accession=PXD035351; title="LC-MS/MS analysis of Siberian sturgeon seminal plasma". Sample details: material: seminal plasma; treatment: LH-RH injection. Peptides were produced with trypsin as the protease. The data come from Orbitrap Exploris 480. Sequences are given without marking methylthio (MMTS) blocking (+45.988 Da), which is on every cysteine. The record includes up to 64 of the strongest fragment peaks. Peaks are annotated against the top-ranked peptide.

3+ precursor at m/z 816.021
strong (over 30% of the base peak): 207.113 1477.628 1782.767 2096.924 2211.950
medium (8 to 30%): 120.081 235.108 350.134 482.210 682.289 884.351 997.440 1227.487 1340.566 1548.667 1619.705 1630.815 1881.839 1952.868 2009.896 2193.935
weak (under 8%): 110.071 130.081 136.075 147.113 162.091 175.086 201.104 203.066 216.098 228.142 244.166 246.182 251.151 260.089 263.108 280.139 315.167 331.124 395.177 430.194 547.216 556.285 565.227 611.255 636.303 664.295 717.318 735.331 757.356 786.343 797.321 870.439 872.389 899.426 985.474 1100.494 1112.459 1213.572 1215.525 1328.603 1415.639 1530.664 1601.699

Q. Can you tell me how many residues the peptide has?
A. It contains 23 residues.

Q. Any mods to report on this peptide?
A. Yes (deamidation on N14).

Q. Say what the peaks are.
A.
ion	m/z
y1	147.113
y2	246.182
y3	395.177
y4	482.210
y5	611.255
y6	682.289
y7	797.321
y8	884.351
y9	997.440
y10	1112.459
y11	1227.487
y12	1340.566
y13	1477.628
y14	1548.667
y15	1619.705
y16	1782.767
y17	1881.839
y18	1952.868
y19	2009.896
y20	2096.924
y21	2211.950
b2	235.108
b3	350.134
b6	565.227
b7	664.295
y14-H2O	1530.664
y15-H2O	1601.699
y21-H2O	2193.935
b6-H2O	547.216
a2	207.113
a7	636.303
internal-DS	203.066
internal-SGA	216.098
internal-HL	251.151
internal-DSG	260.089
internal-AAH	280.139
internal-SGAV	315.167
internal-DSGA	331.124
imm(H)	110.071
imm(F)	120.081
imm(Y)	136.075

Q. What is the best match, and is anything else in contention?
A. SFDSGAVYAAHLDN(+0.98)ISDAESCVK
Probability correct: 0.99
Also possible: nothing close

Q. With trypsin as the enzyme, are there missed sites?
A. None were missed.

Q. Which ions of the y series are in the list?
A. y1, y2, y3, y4, y5, y6, y7, y8, y9, y10, y11, y12, y13, y14, y15, y16, y17, y18, y19, y20 and y21.

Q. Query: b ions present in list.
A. b2, b3, b6 and b7.